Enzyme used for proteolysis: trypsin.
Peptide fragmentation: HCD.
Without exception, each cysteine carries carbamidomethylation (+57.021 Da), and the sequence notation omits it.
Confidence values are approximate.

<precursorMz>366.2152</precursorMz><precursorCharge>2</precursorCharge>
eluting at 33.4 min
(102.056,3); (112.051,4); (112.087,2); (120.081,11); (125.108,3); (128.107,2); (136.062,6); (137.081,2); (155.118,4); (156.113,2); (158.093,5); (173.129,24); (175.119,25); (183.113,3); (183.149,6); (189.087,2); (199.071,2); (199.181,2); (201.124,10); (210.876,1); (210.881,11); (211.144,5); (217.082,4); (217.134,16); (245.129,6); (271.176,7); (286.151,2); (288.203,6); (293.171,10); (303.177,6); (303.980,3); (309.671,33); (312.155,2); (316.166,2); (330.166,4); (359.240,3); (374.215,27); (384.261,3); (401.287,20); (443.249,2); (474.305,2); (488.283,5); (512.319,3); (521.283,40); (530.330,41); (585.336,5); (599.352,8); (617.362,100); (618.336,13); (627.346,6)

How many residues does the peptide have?
It contains 7 residues.

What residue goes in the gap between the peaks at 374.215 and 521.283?
A gap of 147.068 fits phenylalanine (F), residue mass 147.068.

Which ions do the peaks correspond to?
175.12 is y1 +R, 303.18 is y3 +AG, 374.22 is y4 +A, 521.28 is y5 +F, 618.34 is y6 +P, 309.67 is y6++, 211.14 is b2 +LP, 158.09 is y1-NH3, 286.15 is y3-NH3, 183.15 is a2, 316.17 is int. PFA, 112.09 is imm(R-NH3), 120.08 is imm(F)

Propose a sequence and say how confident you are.
LPFAAGR
Probability correct: 98%

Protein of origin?
Potassium channel subfamily T member 1 (Kcnt1, Q6ZPR4), residues 929 to 935; the same sequence is also encoded elsewhere (other genes: 1).